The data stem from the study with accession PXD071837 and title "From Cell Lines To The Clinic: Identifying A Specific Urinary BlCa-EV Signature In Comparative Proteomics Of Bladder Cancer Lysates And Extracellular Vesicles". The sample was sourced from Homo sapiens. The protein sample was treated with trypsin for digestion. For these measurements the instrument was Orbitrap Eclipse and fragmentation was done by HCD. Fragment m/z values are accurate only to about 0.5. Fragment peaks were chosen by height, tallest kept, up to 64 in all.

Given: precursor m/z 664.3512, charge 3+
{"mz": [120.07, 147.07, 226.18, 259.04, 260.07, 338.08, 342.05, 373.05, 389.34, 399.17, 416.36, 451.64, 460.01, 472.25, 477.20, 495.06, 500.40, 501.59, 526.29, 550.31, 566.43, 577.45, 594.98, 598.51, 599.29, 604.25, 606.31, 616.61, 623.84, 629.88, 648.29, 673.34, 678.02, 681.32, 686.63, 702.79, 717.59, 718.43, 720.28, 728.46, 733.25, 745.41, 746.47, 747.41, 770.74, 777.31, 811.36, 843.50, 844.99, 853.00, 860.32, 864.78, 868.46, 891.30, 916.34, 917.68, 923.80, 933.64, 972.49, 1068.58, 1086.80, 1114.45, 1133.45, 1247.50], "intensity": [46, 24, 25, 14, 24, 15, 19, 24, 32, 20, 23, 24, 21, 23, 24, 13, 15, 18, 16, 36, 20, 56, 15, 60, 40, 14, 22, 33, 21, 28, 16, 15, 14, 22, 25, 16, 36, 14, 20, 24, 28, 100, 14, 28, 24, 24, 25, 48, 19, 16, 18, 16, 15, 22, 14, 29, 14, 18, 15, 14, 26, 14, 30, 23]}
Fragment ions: 120.07 [imm F] | 226.18 [y3++] | 338.08 [y2+ or b6++] | 460.01 [b8++] | 501.59 [b9-H2O++] | 577.45 [b5+] | 594.98 [y9++] | 598.51 [y4+] | 623.84 [b11++] | 728.46 [y5-NH3+] | 745.41 [y5+] | 746.47 [y5+ isotope] | 972.49 [y7+] | 1133.45 [b10+]
Interpretation: VNIHIPEDTNLFFLYR (confident, 99%)
Calculated mass: 1990.0312 Da; Precursor mass error: +0.3 ppm; Share of listed intensity explained: 29%; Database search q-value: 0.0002; Protein match: UDP-GalNAc:beta-1,3-N-acetylgalactosaminyltransferase 1 (B3GALNT1, O75752); Residues: 279-294; Organism: Homo sapiens